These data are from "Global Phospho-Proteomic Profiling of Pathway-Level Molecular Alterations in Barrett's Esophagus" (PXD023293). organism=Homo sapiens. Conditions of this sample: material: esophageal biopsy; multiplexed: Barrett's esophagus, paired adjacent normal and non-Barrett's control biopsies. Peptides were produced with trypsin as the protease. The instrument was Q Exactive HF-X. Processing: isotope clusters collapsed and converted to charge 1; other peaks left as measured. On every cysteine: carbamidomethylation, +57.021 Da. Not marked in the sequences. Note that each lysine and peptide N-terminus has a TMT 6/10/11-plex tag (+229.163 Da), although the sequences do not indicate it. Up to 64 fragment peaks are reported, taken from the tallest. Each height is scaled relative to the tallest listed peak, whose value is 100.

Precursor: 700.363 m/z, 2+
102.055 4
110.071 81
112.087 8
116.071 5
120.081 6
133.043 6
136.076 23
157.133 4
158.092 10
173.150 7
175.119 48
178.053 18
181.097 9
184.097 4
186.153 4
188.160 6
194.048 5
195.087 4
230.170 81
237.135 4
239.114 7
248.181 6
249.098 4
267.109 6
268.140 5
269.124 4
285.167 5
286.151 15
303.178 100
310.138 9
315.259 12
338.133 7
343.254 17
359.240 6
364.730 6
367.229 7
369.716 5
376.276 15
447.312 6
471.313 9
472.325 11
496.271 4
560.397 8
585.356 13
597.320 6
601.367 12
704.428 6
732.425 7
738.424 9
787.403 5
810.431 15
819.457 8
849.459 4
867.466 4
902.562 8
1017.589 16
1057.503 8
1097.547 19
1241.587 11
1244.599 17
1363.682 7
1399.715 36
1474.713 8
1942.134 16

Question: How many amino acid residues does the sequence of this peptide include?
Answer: Residues: 9.

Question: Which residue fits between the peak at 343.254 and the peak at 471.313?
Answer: The observed gap, 128.059, agrees with the residue mass of glutamine (Q), 128.059.

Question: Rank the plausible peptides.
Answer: LQNFSYDQR
Assignment confidence: confident
Close rivals: nothing close

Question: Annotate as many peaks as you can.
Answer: 112.09 is imm R-NH3, 120.08 is imm F, 136.08 is imm Y, 158.09 is y1-NH3+, 175.12 is y1+, 230.17 is cleaved tag, 285.17 is y2-H2O+, 286.15 is y2-NH3+, 303.18 is y2+, 315.26 is a1+, 343.25 is b1+, 471.31 is b2+, 585.36 is b3+, 704.43 is a4+, 732.43 is b4+, 819.46 is b5+, 1097.55 is b7+, 1399.72 is prec+